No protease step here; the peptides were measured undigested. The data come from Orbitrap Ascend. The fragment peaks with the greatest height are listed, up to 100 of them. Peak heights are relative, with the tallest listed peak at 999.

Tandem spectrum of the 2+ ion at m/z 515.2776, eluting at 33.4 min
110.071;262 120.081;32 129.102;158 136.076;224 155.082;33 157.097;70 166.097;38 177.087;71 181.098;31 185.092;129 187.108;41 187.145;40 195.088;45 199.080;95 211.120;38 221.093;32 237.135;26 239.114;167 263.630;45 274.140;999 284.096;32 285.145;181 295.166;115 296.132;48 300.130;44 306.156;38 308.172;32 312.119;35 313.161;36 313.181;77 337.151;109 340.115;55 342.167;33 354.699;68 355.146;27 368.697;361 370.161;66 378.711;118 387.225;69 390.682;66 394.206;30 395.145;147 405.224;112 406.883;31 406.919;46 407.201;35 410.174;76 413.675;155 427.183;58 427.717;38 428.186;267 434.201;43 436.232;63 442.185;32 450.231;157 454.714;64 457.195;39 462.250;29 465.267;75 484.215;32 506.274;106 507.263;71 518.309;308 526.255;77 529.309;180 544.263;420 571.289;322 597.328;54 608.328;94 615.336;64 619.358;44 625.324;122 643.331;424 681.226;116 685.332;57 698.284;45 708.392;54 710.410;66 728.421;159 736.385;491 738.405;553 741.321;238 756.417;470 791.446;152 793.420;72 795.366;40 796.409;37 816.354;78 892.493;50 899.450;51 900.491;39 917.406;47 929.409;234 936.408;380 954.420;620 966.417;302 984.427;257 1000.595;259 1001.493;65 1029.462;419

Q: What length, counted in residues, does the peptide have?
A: 10 residues.

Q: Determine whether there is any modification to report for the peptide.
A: No modification to report.

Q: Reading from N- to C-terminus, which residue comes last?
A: A, alanine.

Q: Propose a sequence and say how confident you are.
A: HTPAHVLPSA
Match confidence: near certain, 99%

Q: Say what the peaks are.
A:
- 177.087: y2
- 274.140: y3
- 387.225: y4
- 791.446: y8
- 892.493: y9
- 239.114: b2
- 407.201: b4
- 544.263: b5
- 643.331: b6
- 756.417: b7
- 378.711: b7²⁺
- 526.255: b5-H2O
- 263.630: b5-H2O²⁺
- 625.324: b6-H2O
- 313.161: b6-H2O²⁺
- 738.405: b7-H2O
- 211.120: a2
- 308.172: a3
- 615.336: a6
- 728.421: a7
- 506.274: parent-H2O²⁺
- 306.156: int PAH
- 405.224: int PAHV
- 518.309: int PAHVL
- 110.071: imm(H)

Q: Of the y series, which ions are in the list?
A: y2, y3, y4, y8 and y9.

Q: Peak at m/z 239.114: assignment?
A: Ion: b2. m/z: 239.114. Corresponds to the first 2 residues (HT), charge 1+.

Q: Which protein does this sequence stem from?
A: WD repeat-containing protein 75 (WDR75, Q8IWA0), residues 735 to 744.

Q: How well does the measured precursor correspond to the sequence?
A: Since the calculated m/z is 515.2774, the error works out to +0.3 ppm.